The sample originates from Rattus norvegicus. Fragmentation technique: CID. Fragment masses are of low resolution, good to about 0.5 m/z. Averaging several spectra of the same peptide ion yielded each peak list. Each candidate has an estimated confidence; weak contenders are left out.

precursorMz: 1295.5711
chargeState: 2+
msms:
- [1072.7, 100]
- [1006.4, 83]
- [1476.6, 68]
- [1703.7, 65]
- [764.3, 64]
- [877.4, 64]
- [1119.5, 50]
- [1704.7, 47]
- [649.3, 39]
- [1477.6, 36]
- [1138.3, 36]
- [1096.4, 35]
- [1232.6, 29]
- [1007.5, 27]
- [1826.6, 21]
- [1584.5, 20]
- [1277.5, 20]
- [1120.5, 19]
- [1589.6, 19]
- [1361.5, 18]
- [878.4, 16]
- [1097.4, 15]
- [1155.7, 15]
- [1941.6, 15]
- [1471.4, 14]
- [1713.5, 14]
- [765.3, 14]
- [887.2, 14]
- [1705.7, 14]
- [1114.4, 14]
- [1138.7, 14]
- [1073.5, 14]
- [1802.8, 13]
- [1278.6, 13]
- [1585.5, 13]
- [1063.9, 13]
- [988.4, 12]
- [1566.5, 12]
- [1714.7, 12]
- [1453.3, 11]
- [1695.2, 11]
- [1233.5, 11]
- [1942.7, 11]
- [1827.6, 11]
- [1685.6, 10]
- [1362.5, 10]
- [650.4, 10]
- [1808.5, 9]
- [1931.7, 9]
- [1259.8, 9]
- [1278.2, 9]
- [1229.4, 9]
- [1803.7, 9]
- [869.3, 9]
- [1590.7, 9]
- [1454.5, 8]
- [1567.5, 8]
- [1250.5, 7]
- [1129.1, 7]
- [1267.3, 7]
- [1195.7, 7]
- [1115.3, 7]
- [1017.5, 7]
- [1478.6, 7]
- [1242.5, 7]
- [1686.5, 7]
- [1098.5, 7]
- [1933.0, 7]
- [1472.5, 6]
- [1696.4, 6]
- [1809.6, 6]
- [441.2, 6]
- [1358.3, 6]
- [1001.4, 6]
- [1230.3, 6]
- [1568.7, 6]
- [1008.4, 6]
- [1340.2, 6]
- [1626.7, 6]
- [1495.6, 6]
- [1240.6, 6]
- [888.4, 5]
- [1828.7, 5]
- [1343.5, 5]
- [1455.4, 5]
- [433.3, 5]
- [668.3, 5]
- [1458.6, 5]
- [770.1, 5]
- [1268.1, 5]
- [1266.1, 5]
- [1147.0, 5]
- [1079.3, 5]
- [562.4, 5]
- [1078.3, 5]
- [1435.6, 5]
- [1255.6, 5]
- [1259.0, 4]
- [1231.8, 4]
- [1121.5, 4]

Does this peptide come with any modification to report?
None.

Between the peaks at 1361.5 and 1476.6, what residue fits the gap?
Delta = 115.1; match: aspartate (D) (residue mass 115.0).

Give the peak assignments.
433.3: y3 +EER
562.4: y4 +E
649.3: y5 +S
764.3: y6 +D
877.4: y7 +L
1006.4: y8 +E
1119.5: y9 +L
1232.6: y10 +L
1361.5: y11 +E
1476.6: y12 +D
1589.6: y13 +I
1703.7: y14 +N
1802.8: y15 +V
1931.7: y16 +E
1072.7: y18(2+) +PD
1138.3: y19(2+) +M
1195.7: y20(2+) +D
887.2: b8
1001.4: b9 +N
1114.4: b10 +I
1229.4: b11 +D
1358.3: b12 +E
1471.4: b13 +L
1584.5: b14 +L
1713.5: b15 +E
1826.6: b16 +L
1941.6: b17 +D
988.4: y8-H2O
1343.5: y11-H2O
1458.6: y12-H2O
770.1: b7-H2O
869.3: b8-H2O
1096.4: b10-H2O
1566.5: b14-H2O
1685.6: a15 or y14-H2O
650.4: y5+i
765.3: y6+i
878.4: y7+i
1007.5: y8+i
1115.3: b10+i
1120.5: y9+i
1230.3: b11+i
1233.5: y10+i
1362.5: y11+i
1472.5: b13+i
1477.6: y12+i
1585.5: b14+i
1590.7: y13+i
1704.7: y14+i
1714.7: b15+i
1803.7: y15+i
1827.6: b16+i
1942.7: b17+i

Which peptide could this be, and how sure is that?
EADMPDEVNIDELLELDSEEER
Conf.: 99%
Also possible: none

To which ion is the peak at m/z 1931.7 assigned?
m/z 1931.7 is identified as y16, representing the last 16 residues (EVNIDELLELDSEEER), charge 1+.